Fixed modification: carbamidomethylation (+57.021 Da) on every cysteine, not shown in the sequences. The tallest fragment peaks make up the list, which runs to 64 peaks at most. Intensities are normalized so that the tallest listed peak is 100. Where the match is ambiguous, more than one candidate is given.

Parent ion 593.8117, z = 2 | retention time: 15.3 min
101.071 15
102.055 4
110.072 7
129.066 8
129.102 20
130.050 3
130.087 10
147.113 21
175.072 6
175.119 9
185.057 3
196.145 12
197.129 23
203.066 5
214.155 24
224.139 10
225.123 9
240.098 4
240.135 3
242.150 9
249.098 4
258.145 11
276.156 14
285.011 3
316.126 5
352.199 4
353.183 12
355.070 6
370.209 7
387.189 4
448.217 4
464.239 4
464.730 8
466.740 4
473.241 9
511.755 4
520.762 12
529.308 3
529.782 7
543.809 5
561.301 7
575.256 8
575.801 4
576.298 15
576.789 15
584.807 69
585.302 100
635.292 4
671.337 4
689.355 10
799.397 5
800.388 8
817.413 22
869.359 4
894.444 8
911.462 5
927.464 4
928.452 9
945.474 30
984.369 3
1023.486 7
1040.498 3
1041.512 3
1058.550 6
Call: QLQQQREEK (firm, 99%)
Modified residues: none
Chemical formula: C48H83N17O18
Monoisotopic mass: 1185.6102 Da
Precursor error: -1.1 ppm
Matched intensity: 75%
Protein: Early endosome antigen 1 (EEA1, Q15075)
Residues: 397-405
Taxon: Homo sapiens
Neutral mass: 1185.609 Da
Residues whose order the peaks leave open: R6-E7
Peak identities:
101.071 → a1
102.055 → Imm-E
129.102 → y1-H2O
130.087 → y1-NH3
147.113 → y1
214.155 → a2
224.139 → b2-H2O
225.123 → b2-NH3
242.150 → b2
258.145 → y2-H2O
276.156 → y2
352.199 → b3-H2O
353.183 → b3-NH3
370.209 → b3
387.189 → y3-H2O
464.239 → y7-H2O++
464.730 → y7-NH3++
473.241 → y7++
511.755 → b8-H2O++
520.762 → b8++
529.782 → y8++
561.301 → y4
584.807 → parent-H2O++
585.302 → parent-NH3++
671.337 → y5-H2O
689.355 → y5
799.397 → y6-H2O
800.388 → y6-NH3
817.413 → y6
894.444 → b7-NH3
911.462 → b7
927.464 → y7-H2O
928.452 → y7-NH3
945.474 → y7
1023.486 → b8-NH3
1040.498 → b8
1058.550 → y8

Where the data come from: Sample organism: Homo sapiens. Recorded for this sample: material: cell line; strain: IOSE7675. Digestion of the proteins employed trypsin. The technique used to fragment the peptides was HCD.